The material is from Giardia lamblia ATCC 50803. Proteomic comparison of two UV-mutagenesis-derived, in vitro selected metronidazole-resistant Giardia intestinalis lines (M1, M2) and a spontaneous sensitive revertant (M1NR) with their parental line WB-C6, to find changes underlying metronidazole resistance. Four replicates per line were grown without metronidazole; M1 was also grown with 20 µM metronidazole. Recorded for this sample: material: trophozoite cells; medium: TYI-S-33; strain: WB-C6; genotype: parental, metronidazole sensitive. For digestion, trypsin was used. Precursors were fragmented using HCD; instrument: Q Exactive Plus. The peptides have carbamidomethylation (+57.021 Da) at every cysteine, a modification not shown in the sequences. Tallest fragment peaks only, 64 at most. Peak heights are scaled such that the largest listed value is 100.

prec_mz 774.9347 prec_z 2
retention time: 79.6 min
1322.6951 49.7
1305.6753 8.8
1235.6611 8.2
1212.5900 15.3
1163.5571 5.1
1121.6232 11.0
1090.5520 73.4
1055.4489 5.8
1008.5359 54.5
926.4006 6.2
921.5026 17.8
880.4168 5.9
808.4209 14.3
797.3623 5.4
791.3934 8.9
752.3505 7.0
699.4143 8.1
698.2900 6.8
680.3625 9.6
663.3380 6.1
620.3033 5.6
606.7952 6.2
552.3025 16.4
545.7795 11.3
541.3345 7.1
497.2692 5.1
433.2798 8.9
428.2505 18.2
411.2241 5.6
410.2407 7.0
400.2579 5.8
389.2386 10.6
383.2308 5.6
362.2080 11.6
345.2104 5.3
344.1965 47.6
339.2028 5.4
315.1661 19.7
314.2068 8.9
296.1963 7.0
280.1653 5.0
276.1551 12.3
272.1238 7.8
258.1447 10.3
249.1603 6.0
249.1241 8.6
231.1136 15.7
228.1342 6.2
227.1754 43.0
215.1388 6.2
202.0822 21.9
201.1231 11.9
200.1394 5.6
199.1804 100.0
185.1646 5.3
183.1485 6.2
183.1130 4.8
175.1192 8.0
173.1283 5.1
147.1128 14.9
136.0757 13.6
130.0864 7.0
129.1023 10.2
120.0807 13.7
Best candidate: IISNLSLQQYIEK (confidence 0.99)
Molecular formula: C70H117N17O22; Calculated monoisotopic mass: 1547.8559 Da; Precursor error: -0.7 ppm; Explained intensity: 63%; Source protein: Uncharacterized protein (GL50803_009183, A8BEW2); Organism: Giardia intestinalis; Measured neutral mass: 1547.855 Da
Labelled peaks: 129.1023 y(1)-H2O | 130.0864 y(1)-NH3 | 136.0757 immonium Y | 147.1128 y(1) | 173.1283 IS-CO internal | 183.1130 IS-H2O internal | 199.1804 a(2) | 200.1394 NL-CO internal | 201.1231 IS internal | 202.0822 SN internal | 227.1754 b(2) | 228.1342 NL internal | 258.1447 y(2)-H2O | 276.1551 y(2) | 296.1963 b(3)-H2O | 314.2068 b(3) | 315.1661 ISN internal | 389.2386 y(3) | 400.2579 a(4) | 410.2407 b(4)-H2O | 411.2241 b(4)-NH3 | 428.2505 b(4) | 541.3345 b(5) | 552.3025 y(4) | 663.3380 y(5)-NH3 | 680.3625 y(5) | 791.3934 y(6)-NH3 | 808.4209 y(6) | 921.5026 y(7) | 1008.5359 y(8) | 1121.6232 y(9) | 1235.6611 y(10) | 1305.6753 y(11)-NH3 | 1322.6951 y(11)